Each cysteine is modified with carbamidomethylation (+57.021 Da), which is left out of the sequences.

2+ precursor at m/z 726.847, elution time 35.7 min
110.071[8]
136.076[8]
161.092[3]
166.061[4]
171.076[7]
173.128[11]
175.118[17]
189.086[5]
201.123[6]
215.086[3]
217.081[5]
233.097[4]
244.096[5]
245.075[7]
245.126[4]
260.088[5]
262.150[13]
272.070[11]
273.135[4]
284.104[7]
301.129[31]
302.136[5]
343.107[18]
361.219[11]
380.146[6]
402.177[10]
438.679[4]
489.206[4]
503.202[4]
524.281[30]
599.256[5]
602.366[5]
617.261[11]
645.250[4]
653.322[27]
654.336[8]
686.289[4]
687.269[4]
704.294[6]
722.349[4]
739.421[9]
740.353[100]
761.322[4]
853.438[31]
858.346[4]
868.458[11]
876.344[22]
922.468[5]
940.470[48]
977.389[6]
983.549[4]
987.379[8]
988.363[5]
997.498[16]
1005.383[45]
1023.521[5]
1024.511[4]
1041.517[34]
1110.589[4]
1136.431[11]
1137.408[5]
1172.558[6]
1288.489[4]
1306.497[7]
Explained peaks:
m/z 175.12: y1+
m/z 602.37: y5+
m/z 739.42: y6+
m/z 868.46: y7+
m/z 997.50: y8+
m/z 1110.59: y9+
m/z 272.07: b2+
m/z 343.11: b3+
m/z 110.07: imm. H
Top hit: CQ[-17.0265]ALEEHNLSLR
Match probability: 40%
Measured neutral mass: 1451.679 Da

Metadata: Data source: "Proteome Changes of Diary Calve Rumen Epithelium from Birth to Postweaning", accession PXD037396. The sample material stems from Bos taurus. Protease for the digest: trypsin. How were the spectra acquired? On Q Exactive HF, using HCD.